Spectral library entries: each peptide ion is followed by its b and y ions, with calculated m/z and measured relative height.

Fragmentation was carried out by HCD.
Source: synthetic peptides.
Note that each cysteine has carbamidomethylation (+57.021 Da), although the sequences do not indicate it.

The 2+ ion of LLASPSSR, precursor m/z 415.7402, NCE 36
175.12 11 y1
223.62 6 y4²⁺
227.18 23 b2
262.15 3 y2
267.14 1 y5²⁺
298.21 2 b3
349.18 5 y3
446.24 28 y4
533.27 26 y5
604.30 100 y6
717.39 18 y7

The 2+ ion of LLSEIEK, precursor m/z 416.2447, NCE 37
147.11 67 y1
227.18 21 b2
276.16 100 y2
389.24 68 y3
443.25 6 b4
518.28 16 y4
605.31 90 y5
718.40 25 y6

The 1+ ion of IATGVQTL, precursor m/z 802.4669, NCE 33
132.10 26 y1
185.13 15 b2
233.15 5 y2
286.18 12 b3
343.20 100 b4
361.21 31 y3
442.27 36 b5
570.32 16 b6
618.35 9 y6
671.37 9 b7